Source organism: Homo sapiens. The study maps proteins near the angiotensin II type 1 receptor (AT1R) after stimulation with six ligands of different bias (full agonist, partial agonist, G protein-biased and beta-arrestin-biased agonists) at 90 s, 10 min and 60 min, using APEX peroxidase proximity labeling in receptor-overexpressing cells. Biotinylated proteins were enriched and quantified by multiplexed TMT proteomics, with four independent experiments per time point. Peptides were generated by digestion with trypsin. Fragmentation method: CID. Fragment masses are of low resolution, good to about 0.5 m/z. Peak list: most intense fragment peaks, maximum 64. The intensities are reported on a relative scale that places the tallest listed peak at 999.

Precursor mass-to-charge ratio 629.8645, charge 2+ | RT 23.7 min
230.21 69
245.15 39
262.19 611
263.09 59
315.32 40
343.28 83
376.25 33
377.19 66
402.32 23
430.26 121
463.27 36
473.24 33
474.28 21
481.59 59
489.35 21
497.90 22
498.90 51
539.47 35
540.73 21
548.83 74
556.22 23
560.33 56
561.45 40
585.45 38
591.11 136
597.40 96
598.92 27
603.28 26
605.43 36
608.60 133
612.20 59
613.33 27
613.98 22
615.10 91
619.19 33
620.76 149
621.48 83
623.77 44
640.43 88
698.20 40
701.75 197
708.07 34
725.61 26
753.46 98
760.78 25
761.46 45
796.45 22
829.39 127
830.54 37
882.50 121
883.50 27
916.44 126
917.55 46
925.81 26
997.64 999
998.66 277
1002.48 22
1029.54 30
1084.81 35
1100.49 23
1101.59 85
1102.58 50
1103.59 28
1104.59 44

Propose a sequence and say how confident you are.
[TMT6plex]-LSPIIEDSR, 0.99

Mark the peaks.
997.64: b7 | 262.19: y2 | 998.66: b7 iso1 | 620.76: prec-18^2 | 829.39: y7 | 916.44: y8 | 882.50: b6 | 430.26: b2 | 753.46: b5 | 640.43: b4 | 343.28: b1 | 377.19: y3 | 917.55: y8 iso1 | 315.32: a1 | 830.54: y7 iso1 | 883.50: b6 iso1 | 402.32: a2

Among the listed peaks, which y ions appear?
y2, y3, y7 and y8.

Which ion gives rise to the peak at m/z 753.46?
The ion observed at m/z 753.46 is b5. It represents the first 5 residues (LSPII), charge 1+.

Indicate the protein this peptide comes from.
Mitotic checkpoint serine/threonine-protein kinase BUB1 beta (BUB1B, O60566), residues 669 to 677.

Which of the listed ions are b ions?
b1, b2, b4, b5, b6 and b7.